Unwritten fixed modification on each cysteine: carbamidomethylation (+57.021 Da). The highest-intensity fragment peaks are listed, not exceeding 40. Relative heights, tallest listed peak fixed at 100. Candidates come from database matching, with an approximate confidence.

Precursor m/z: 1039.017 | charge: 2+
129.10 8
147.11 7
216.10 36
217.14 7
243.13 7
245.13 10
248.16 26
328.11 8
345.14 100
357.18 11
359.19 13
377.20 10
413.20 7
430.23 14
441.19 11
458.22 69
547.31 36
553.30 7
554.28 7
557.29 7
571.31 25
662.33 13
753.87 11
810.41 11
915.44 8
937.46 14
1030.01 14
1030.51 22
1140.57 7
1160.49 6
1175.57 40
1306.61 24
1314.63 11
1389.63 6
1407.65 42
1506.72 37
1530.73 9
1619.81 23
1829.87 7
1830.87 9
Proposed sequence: TNEIIVTMHTFQDGLETK
Probability: 99%
Modifications: none | Molecular formula: C90H145N23O31S | Calculated mass: 2076.0198 Da | Explained intensity: 93% | Taxon: Homo sapiens | Neutral mass: 2076.019 Da
Assignments: 129.10 y1-H2O+; 147.11 y1+; 216.10 b2+; 243.13 int. EI; 248.16 y2+; 328.11 b3-NH3+; 345.14 b3+; 357.18 int. NEI; 359.19 y3-H2O+; 377.20 y3+; 430.23 a4+; 441.19 b4-NH3+; 458.22 b4+; 547.31 y5+; 553.30 b5-H2O+; 554.28 b5-NH3+; 571.31 b5+; 662.33 y6+; 753.87 y13++; 810.41 y14++; 915.44 b16++; 937.46 y8+; 1030.01 prec-H2O++; 1030.51 prec-NH3++; 1140.57 b10+; 1175.57 y10+; 1306.61 y11+; 1389.63 y12-H2O+; 1407.65 y12+; 1506.72 y13+; 1530.73 b13+; 1619.81 y14+; 1829.87 b16+; 1830.87 b16+ 13C

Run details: organism=Homo sapiens. Fragmented by HCD.